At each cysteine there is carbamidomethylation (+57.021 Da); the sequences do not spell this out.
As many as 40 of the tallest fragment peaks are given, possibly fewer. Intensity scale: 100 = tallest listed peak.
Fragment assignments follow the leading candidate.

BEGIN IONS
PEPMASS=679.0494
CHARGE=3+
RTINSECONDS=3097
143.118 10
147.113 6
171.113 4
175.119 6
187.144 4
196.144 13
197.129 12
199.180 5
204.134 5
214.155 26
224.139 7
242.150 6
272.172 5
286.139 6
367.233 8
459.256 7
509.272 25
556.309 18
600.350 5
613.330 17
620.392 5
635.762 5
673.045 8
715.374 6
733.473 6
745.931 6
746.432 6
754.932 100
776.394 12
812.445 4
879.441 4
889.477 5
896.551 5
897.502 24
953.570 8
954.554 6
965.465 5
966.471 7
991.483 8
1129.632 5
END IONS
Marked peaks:
- 143.12: int(IG-CO)
- 147.11: y1
- 171.11: int(IG)
- 204.13: y2
- 214.16: a2
- 224.14: b2-H2O
- 242.15: b2
- 286.14: int(GID)
- 459.26: y5
- 509.27: b5-H2O
- 556.31: y6
- 613.33: y7
- 673.05: p-H2O+++
- 745.93: y15-H2O++
- 746.43: y15-H2O++ isotope
- 754.93: y15++
- 776.39: y8
- 812.45: y16++
- 889.48: y9
- 897.50: y18++
- 1129.63: b11-NH3
Candidate peptides:
1. QIGIDPPRGVLLYGPPGTGK (0.99)
Modifications: none | Elemental formula: C93H151N25O26 | Matched intensity: 71% | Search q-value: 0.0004 | Order not shown by the fragments: Q1-I2, G3-I4, P6-L11, P16-T18

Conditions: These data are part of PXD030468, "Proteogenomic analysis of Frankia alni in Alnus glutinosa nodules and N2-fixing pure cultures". Proteogenomic comparison of the nitrogen-fixing actinobacterium Frankia alni in symbiosis (Alnus glutinosa root nodules, 21 days after inoculation) with nitrogen-replete pure cultures grown on propionate and ammonium. Proteins were quantified by spectral counting to find those more or less abundant in nodules. For digestion, trypsin was used. Instrument for these spectra: Q Exactive HF.